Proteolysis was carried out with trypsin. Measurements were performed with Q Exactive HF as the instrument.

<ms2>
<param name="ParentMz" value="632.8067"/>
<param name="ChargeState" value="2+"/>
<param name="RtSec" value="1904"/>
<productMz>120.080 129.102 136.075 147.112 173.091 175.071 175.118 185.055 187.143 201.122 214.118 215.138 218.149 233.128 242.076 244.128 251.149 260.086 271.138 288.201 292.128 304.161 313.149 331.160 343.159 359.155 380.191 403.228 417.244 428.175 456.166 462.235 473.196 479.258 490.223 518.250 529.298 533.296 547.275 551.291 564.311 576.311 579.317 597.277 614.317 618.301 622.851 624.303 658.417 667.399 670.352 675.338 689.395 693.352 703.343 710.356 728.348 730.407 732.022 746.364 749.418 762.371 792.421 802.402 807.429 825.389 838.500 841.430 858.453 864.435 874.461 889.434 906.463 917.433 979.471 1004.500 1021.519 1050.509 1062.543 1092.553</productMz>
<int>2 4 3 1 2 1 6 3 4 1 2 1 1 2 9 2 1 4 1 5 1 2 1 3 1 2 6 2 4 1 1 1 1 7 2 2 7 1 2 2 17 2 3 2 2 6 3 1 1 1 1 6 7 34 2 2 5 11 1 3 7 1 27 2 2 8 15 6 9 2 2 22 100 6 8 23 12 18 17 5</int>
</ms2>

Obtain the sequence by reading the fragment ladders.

Neutral precursor mass: 1263.599 Da, from m/z 632.8067 at charge 2+.

y series, read from the C-terminus, starting from water plus a proton (19.018):
y1 175.118: +156.100 = R
y2 304.161: +129.043 = E
y3 417.244: +113.083 = L/I
y4 564.311: +147.067 = F
y5 693.352: +129.041 = E
y6 792.421: +99.069 = V
y7 906.463: +114.042 = N
y9 1062.543: +156.080 = maybe G + V; order not shown
Delta mass, final y ion to intact peptide (MH+): 202.06 = maybe A + M, or D + S; order not shown

b series | from N-terminus | start H+ (1.007):
b ion 260.086: +259.079 = an unresolved gap
b ion 359.155: +99.069 = V
b ion 473.196: +114.041 = N

The complement of y 1062.543 lies 57.02 from b 260.086: G

From these steps alone: <202.06>GVNVEFLER. L stands for leucine or isoleucine, which have the same mass.

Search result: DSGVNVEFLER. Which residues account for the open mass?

202.06 Da is DS, whose residues add up to 202.059.
Total: 1263.610 Da calculated, 1263.599 Da from the precursor.

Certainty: 99%
Peaks accounted for:
175.118	y1
304.161	y2
417.244	y3
564.311	y4
693.352	y5
792.421	y6
906.463	y7
1062.543	y9
260.086	b3
359.155	b4
473.196	b5
675.338	y5-H2O
889.434	y7-NH3
185.055	b2-H2O
242.076	b3-H2O
456.166	b5-NH3
175.071	a2
331.160	a4
214.118	internal-VN
244.128	internal-SGV
271.138	internal-GVN
343.159	internal-NVE
490.223	internal-NVEF
120.080	imm. F